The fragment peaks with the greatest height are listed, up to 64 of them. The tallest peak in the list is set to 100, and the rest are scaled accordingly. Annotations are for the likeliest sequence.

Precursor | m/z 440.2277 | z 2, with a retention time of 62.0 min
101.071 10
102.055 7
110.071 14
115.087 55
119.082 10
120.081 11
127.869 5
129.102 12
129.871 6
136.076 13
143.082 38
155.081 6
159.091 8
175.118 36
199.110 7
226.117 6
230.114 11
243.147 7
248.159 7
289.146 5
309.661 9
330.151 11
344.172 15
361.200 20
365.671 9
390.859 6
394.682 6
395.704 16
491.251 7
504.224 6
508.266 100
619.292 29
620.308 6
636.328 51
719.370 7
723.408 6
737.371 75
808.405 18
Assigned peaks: y1 (175.118), y2 (361.200), y3 (508.266), y4 (636.328), y5 (737.371), y6 (808.405), b2 (143.082), y2-NH3 (344.172), y4-NH3 (619.292), y5-H2O (719.370), y6-H2O^2 (395.704), b3-H2O (226.117), a2 (115.087), int TQ (230.114), immonium Q (101.071), immonium F (120.081), immonium W (159.091)
Rank 1: AATQFWR
Posterior probability: 99%
Chemical formula: C41H58N12O10
Theoretical neutral mass: 878.4399 Da
Precursor mass error: +1.1 ppm
Intensity explained: 75%

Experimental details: Material from Mus musculus was analysed. Digestion of the proteins employed trypsin. Data were collected with HCD fragmentation on Orbitrap Exploris 480.